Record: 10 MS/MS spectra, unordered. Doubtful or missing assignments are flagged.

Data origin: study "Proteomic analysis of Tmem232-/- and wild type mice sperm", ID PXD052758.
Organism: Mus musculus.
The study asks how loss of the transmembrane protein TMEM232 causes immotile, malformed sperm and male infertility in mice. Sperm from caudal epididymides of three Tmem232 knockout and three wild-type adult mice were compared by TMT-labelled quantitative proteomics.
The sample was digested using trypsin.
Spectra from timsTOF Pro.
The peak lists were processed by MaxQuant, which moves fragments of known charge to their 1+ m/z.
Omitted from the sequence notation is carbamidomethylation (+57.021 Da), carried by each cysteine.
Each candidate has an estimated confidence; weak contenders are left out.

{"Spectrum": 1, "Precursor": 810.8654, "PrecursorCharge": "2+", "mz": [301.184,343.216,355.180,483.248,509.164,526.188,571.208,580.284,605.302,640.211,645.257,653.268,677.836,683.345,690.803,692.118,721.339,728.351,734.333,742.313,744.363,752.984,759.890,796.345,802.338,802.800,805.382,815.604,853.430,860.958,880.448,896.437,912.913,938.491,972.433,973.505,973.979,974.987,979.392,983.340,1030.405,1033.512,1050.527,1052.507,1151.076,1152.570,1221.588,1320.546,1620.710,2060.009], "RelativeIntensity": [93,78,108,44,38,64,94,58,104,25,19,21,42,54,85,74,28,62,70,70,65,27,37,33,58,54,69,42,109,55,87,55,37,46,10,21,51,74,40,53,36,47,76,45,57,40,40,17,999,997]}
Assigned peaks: nothing assigned
Proposed sequence: unknown
Observed mass: 1619.716 Da

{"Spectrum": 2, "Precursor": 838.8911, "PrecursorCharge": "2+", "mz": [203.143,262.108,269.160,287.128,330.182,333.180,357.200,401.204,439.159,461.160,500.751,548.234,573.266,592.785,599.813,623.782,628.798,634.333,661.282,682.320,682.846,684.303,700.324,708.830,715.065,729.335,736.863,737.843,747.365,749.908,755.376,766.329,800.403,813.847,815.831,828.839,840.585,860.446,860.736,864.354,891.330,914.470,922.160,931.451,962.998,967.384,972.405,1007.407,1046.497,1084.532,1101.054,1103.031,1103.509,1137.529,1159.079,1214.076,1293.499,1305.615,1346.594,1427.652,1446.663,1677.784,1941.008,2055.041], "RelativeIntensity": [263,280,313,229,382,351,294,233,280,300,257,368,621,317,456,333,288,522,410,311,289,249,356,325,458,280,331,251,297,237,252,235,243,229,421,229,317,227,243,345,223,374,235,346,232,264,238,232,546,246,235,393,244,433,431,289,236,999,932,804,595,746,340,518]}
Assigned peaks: nothing assigned
Proposed sequence: no peptide assigned
Observed mass: 1675.768 Da

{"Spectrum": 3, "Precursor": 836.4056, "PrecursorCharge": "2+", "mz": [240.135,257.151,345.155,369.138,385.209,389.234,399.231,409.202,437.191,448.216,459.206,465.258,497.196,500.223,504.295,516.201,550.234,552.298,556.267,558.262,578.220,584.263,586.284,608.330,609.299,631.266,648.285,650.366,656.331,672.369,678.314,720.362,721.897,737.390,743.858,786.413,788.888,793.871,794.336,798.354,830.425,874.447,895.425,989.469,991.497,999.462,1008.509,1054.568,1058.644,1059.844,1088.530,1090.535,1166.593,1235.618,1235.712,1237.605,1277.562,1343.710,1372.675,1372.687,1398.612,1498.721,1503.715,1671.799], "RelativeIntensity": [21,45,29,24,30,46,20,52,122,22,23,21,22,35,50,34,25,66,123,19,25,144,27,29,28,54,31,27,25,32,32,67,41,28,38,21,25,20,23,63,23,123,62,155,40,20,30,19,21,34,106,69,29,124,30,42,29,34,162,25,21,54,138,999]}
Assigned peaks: nothing assigned
Proposed sequence: none found
Observed mass: 1670.797 Da

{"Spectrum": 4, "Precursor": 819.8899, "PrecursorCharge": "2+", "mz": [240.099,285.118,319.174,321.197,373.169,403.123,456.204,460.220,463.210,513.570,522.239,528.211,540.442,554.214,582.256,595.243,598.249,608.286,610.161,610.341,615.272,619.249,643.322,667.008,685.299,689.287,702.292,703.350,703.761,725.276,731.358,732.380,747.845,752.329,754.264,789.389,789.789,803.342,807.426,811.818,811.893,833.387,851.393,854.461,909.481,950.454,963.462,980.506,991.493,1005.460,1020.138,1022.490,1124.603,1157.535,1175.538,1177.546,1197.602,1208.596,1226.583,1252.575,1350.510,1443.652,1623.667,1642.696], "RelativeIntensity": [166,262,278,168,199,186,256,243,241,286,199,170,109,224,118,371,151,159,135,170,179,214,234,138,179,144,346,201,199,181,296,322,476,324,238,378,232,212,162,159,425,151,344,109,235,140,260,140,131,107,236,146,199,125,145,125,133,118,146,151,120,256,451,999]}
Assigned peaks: nothing assigned
Proposed sequence: unknown
Observed mass: 1637.765 Da

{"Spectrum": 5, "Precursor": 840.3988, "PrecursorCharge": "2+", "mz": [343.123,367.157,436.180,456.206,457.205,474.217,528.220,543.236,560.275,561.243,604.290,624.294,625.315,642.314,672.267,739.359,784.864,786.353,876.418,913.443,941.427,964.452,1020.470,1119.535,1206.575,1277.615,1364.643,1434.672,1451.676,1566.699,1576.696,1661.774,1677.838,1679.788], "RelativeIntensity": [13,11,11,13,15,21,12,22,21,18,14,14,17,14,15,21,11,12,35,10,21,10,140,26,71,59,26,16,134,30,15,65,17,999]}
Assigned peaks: nothing assigned
Proposed sequence: not identified
Observed mass: 1678.783 Da

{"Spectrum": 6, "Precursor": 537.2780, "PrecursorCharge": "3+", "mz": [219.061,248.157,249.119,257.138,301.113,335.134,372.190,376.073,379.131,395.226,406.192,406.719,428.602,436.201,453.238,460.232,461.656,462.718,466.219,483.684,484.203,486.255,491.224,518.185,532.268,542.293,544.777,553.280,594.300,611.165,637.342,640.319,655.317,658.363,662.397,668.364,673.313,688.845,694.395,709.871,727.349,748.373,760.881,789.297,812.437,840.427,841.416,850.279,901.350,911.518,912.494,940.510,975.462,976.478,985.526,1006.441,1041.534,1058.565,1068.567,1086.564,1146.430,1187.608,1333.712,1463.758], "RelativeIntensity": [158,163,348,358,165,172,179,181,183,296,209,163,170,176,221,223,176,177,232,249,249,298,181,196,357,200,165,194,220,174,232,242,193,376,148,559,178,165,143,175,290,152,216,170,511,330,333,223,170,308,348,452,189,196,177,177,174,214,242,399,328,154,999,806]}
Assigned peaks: nothing assigned
Proposed sequence: not identified
Observed mass: 1608.812 Da

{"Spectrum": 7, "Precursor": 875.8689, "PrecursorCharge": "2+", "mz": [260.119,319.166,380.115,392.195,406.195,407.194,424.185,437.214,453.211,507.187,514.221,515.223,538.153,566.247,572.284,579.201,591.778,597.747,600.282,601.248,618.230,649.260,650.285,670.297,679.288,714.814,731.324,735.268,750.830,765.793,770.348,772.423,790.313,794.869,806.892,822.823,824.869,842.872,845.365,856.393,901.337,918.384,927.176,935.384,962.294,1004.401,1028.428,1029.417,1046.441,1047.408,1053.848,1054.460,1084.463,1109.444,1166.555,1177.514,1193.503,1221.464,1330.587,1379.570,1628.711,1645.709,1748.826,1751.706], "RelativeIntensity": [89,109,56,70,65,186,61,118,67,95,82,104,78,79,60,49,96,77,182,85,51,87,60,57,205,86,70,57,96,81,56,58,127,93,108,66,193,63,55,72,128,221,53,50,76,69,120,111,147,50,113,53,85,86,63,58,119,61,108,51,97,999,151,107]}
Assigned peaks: nothing assigned
Proposed sequence: unidentified
Observed mass: 1749.723 Da

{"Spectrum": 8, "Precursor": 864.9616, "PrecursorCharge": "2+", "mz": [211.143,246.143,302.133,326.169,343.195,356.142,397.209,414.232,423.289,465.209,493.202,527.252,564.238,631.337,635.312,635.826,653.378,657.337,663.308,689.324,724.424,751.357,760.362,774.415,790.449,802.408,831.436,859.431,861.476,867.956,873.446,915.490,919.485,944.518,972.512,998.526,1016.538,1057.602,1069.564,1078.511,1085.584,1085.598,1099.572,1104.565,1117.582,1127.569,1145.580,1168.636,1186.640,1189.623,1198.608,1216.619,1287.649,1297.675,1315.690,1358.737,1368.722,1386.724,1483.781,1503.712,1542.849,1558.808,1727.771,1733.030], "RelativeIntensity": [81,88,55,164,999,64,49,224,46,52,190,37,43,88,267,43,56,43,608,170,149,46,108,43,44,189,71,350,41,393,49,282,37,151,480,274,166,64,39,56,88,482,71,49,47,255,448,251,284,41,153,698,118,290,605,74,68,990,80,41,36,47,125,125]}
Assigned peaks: nothing assigned
Proposed sequence: not identified
Observed mass: 1727.909 Da

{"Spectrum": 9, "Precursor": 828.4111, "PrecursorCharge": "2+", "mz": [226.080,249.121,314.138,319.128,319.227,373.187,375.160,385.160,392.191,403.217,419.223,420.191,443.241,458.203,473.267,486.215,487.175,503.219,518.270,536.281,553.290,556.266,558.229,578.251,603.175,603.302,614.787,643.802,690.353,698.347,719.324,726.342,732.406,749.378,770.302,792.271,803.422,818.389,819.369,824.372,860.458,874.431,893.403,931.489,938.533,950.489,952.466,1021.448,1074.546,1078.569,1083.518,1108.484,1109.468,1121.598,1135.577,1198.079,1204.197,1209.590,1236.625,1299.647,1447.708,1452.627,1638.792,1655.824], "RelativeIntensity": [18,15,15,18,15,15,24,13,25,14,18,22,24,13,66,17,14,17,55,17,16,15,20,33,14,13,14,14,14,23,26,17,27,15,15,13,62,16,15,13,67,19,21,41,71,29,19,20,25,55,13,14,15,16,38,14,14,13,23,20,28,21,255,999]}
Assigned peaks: nothing assigned
Proposed sequence: no peptide assigned
Observed mass: 1654.808 Da

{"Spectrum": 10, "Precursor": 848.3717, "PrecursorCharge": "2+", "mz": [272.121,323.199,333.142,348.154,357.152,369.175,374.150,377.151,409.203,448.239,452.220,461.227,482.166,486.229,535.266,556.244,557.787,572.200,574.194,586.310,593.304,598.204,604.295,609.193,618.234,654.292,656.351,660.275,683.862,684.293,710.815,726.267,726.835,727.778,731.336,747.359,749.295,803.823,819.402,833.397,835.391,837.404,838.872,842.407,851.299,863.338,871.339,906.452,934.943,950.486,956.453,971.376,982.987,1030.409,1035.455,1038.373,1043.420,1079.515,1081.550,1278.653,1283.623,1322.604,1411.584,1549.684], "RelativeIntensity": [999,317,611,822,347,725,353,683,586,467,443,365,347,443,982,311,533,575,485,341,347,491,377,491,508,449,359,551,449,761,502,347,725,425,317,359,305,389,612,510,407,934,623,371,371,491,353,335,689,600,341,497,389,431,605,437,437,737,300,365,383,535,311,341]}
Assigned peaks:
837.404: y7+
950.486: y8+ +L
1079.515: y9+ +E
1322.604: y11+ +NE
374.150: b3+ +MQN
819.402: y7-H2O+
Proposed sequence: MQNNEELPTYEEAK
Confidence: 50%
Runners-up: anything else - 50%
Observed mass: 1694.729 Da